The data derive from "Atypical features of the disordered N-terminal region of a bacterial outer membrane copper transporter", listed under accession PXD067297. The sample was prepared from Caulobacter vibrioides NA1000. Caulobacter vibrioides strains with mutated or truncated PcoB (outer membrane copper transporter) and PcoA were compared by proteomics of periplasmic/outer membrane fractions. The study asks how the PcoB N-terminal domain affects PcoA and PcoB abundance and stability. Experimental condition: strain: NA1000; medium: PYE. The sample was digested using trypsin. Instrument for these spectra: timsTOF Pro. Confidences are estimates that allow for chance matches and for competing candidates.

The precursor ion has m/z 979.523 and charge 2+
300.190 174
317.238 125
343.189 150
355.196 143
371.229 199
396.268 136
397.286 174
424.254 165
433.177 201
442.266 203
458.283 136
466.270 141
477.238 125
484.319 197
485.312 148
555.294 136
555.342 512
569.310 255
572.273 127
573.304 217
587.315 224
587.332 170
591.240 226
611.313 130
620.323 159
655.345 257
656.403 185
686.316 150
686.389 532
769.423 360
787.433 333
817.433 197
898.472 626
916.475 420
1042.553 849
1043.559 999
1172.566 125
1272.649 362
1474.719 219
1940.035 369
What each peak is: 1043.559: y11+i, 1042.553: y11, 898.472: b9-H2O, 686.389: b7, 555.342: b6, 916.475: b9, 1272.649: y13, 769.423: b8-H2O, 787.433: b8, 1474.719: y15, 433.177: internal-AMTE, 371.229: b4, 484.319: b5, 817.433: y8, 300.190: b3
Sequences that fit:
#1 LVSAIAMTEPGAGSDLQGIK, probability 0.90
Modified residues: none; Chemical formula: C84H144N22O29S; Cleavages seen: 8 of 19; Source protein: Acyl-[acyl-carrier-protein] dehydrogenase MbtN (CCNA_00077, A0A0H3C2N9); Organism: Caulobacter vibrioides; Peptide ends: one end was not made by the enzyme; Stretches of unproven order: L1-S3, P10-A12, G13-K20